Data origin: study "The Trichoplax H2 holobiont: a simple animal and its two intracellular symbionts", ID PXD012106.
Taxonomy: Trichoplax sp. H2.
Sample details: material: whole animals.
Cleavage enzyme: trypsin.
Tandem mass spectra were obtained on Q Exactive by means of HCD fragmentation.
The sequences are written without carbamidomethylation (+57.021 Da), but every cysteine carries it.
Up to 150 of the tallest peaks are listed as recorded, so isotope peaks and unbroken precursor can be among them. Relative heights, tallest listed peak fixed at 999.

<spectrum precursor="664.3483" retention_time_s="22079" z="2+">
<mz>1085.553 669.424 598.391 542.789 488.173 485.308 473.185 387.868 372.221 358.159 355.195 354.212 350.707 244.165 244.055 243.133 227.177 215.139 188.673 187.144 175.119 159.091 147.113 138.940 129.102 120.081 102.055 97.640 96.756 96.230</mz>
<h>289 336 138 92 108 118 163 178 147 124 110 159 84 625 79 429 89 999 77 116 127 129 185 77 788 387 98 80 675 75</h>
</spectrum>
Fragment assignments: y1 +K at 147.11; y2 +P at 244.17; y3 +Q at 372.22; y4 +L at 485.31; y5 +L at 598.39; y6 +A at 669.42; y9 +DDW at 1085.55; b2 +LE at 243.13; b3 +D at 358.16; b4 +D at 473.19; y1-18 at 129.10; y3-18 at 354.21; y3-17 at 355.20; a2 at 215.14; LL internal at 227.18; DDWA internal at 488.17; immonium E at 102.06; immonium W at 159.09
Sequences that fit:
  LEDDWALLQPK [0.99]
Elemental formula: C61H94N14O19; Theoretical neutral mass: 1326.6820 Da; Backbone bonds with an ion: 9 of 10; Source protein: Calreticulin (TRIADDRAFT_63359, B3S3X6); Position in protein: 196-206; Order taken from the database: L1-E2